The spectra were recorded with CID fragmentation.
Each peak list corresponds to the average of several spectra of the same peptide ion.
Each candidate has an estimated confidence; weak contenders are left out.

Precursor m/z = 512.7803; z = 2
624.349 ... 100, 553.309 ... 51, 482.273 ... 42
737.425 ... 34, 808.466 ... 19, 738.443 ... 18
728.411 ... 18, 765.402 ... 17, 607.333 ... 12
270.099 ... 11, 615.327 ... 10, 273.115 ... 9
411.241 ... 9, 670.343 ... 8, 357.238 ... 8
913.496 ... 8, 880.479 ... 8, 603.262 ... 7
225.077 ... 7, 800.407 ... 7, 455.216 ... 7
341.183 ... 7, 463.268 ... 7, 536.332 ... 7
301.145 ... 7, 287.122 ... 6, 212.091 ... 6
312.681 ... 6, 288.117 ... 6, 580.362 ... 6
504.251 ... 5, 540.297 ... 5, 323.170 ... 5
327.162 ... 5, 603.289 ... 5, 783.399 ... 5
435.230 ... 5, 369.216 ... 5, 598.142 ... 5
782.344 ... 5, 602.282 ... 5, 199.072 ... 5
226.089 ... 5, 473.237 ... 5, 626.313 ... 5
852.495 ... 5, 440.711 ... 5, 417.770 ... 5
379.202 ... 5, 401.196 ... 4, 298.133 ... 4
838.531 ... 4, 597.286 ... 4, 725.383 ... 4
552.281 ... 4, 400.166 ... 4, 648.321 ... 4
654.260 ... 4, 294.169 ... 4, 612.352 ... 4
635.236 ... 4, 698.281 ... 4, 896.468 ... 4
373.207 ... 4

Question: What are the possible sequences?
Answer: DTALAAAVHR
Confidence in the match: 0.99

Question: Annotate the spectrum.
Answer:
mz,ion
624.35,y6
553.31,y5
482.27,y4
737.43,y7
808.47,y8
607.33,y6-NH3
270.10,b3-H2O
411.24,y3
312.68,y6++
288.12,b3
504.25,precursor-NH3++
369.22,y7++
199.07,b2-H2O
379.20,int AAVH
401.20,b4
373.21,a4

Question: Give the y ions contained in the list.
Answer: y3, y4, y5, y6, y7 and y8.

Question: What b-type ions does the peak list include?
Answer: b3 and b4.